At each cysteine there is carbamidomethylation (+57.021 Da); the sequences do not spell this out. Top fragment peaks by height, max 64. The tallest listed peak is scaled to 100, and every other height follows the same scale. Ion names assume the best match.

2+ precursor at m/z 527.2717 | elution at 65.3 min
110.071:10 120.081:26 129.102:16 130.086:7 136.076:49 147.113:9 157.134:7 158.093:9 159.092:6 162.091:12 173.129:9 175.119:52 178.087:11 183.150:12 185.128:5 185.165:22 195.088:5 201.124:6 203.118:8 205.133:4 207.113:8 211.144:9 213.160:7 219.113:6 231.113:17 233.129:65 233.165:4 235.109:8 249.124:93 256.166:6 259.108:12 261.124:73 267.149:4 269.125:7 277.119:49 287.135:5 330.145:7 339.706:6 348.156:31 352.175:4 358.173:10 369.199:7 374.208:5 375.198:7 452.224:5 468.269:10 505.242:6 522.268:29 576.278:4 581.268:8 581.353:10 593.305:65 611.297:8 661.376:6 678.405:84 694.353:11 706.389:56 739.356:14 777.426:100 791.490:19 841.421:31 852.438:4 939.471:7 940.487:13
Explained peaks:
| m/z | ion |
|---|---|
| 120.08 | imm F |
| 136.08 | imm Y |
| 157.13 | int. AL-CO |
| 158.09 | y1-NH3 |
| 175.12 | y1 |
| 185.13 | int. AL |
| 207.11 | int. YA-CO |
| 219.11 | int. AF |
| 235.11 | int. YA |
| 249.12 | a2 |
| 256.17 | int. ALA |
| 259.11 | b2-H2O |
| 277.12 | b2 |
| 287.14 | y2-NH3 |
| 330.15 | b3-H2O |
| 348.16 | b3 |
| 358.17 | y3-NH3 |
| 375.20 | y3 |
| 505.24 | y4-NH3 |
| 522.27 | y4 |
| 576.28 | y5-NH3 |
| 593.31 | y5 |
| 706.39 | y6 |
| 777.43 | y7 |
| 940.49 | y8 |
Assignment: [Acetyl]-AYALAFAER (0.99)
Modified residues: acetylation on the N-terminus
Chemical formula: C49H72N12O14
Measured neutral mass: 1052.529 Da
Order not fixed by the main ion series: A7-E8

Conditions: The material is from Homo sapiens. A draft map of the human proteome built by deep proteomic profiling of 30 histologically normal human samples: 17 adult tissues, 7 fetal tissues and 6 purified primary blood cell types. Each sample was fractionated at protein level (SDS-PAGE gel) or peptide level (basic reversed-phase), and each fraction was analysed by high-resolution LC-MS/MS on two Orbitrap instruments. Experimental condition: clinical group: histologically normal; time: adult; material: liver; extract: SDS-PAGE gel protein fractionation; method: gel fractionation, LTQ Orbitrap Elite; fraction: 07. The protease here was trypsin. The experiment used HCD for fragmentation.